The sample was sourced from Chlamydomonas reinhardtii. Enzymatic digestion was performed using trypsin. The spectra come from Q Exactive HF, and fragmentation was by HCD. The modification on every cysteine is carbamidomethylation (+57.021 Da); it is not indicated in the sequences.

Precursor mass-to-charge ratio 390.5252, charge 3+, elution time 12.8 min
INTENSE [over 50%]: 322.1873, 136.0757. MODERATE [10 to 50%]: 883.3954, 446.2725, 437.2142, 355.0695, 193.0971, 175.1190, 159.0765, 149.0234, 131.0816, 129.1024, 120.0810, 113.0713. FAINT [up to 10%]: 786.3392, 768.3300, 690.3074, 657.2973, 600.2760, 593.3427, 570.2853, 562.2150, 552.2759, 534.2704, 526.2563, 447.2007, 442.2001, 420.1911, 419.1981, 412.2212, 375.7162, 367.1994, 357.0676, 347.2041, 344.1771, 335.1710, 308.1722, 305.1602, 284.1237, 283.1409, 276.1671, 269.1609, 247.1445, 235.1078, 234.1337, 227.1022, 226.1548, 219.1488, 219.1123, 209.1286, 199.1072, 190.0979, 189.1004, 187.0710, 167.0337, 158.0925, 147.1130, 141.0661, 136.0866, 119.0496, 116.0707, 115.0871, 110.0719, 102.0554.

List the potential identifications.
GTKPEGYDFR
How sure: secure, 99%

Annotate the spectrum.
y1 at 175.1190, y2 at 322.1873, y3 at 437.2142, y3++ at 219.1123, y4 at 600.2760, y5 at 657.2973, y6 at 786.3392, y7 at 883.3954, y7++ at 442.2001, b2 at 159.0765, b6 at 570.2853, y1-NH3 at 158.0925, y2-NH3 at 305.1602, y3-NH3 at 420.1911, y6-H2O at 768.3300, b2-H2O at 141.0661, b3-H2O at 269.1609, b4-NH3 at 367.1994, b6-H2O at 552.2759, a2 at 131.0816, int. EG at 187.0710, int. PE-CO at 199.1072, int. KP at 226.1548, int. PE at 227.1022, int. PEG at 284.1237, int. KPEG at 412.2212, int. PEGYD at 562.2150, immonium E at 102.0554, immonium F at 120.0810, immonium Y at 136.0757

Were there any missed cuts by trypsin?
No.

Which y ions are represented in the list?
y1, y2, y3, y4, y5, y6 and y7.

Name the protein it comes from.
Fungal lipase-type domain-containing protein (CHLRE_09g390615v5, A0A2K3DE56), residues 368 to 377.

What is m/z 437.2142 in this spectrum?
That peak, m/z 437.2142, is y3: the last 3 residues (DFR), charge 1+.